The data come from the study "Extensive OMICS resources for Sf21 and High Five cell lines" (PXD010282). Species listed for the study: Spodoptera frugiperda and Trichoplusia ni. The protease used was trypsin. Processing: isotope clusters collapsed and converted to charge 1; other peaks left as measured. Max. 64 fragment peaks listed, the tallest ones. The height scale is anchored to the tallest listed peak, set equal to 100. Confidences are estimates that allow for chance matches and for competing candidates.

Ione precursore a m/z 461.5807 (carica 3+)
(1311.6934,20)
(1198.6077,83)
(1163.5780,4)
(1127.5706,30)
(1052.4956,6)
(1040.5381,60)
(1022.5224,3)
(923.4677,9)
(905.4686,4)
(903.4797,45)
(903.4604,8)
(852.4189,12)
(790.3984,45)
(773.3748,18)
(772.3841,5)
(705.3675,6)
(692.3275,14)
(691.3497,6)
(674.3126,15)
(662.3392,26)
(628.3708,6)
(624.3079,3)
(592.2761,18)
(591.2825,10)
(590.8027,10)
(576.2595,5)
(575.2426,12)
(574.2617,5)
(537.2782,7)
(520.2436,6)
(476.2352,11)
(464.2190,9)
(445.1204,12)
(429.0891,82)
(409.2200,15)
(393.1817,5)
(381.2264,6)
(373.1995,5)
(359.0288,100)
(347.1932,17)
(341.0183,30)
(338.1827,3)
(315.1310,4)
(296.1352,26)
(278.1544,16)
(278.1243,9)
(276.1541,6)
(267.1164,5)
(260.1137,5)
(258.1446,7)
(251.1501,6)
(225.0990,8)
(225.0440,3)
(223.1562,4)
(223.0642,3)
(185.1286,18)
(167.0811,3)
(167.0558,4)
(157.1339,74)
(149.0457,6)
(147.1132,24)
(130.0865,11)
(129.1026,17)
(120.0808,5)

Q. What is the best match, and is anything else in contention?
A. ALASHLQSVEAEK
Match confidence: 0.99

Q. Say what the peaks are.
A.
- 129.1026: y1-H2O
- 130.0865: y1-NH3
- 147.1132: y1
- 157.1339: a2
- 185.1286: b2
- 223.1562: internal-HL-CO
- 225.0990: internal-SH
- 251.1501: internal-HL
- 258.1446: y2-H2O
- 276.1541: y2
- 278.1243: internal-ASH-H2O
- 296.1352: internal-ASH
- 338.1827: internal-SHL
- 347.1932: y3
- 409.2200: internal-LASH
- 476.2352: y4
- 590.8027: y11-H2O++
- 662.3392: y6
- 772.3841: y7-H2O
- 773.3748: y7-NH3
- 790.3984: y7
- 903.4797: y8
- 1022.5224: y9-H2O
- 1040.5381: y9
- 1127.5706: y10
- 1198.6077: y11
- 1311.6934: y12

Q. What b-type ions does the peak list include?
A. b2.